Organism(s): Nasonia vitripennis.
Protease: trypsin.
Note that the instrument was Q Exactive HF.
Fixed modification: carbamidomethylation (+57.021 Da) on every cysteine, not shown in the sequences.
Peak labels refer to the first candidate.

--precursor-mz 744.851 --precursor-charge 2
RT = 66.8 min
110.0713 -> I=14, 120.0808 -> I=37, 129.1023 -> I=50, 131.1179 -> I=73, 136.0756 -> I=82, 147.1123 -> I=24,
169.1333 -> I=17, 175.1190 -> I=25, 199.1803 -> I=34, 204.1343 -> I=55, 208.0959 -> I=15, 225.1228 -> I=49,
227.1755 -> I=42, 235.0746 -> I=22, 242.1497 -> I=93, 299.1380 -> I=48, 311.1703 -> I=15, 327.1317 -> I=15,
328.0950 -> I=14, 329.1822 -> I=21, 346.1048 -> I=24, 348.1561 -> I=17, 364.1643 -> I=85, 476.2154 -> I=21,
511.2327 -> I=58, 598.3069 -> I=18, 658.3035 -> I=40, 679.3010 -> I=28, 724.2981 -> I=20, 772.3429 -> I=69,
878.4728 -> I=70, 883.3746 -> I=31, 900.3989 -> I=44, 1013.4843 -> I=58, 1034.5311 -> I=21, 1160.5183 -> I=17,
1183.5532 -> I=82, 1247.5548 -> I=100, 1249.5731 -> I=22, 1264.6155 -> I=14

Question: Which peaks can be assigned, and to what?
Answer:
  120.0808 F immonium
  129.1023 y1-H2O
  147.1123 y1
  204.1343 y2
  225.1228 b2-NH3
  235.0746 int SM[Oxidation]
  242.1497 b2
  311.1703 b3-H2O
  329.1822 b3
  348.1561 int SM[Oxidation]L
  364.1643 y3
  476.2154 b4
  511.2327 y4
  658.3035 y5
  679.3010 y11-H2O^2
  772.3429 y6
  883.3746 y7-NH3
  900.3989 y7
  1013.4843 y8
  1160.5183 y9
  1183.5532 y10-CH4SO
  1247.5548 y10

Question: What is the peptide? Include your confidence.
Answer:
#1 IQSM[Oxidation]LQNFFCGK (99%)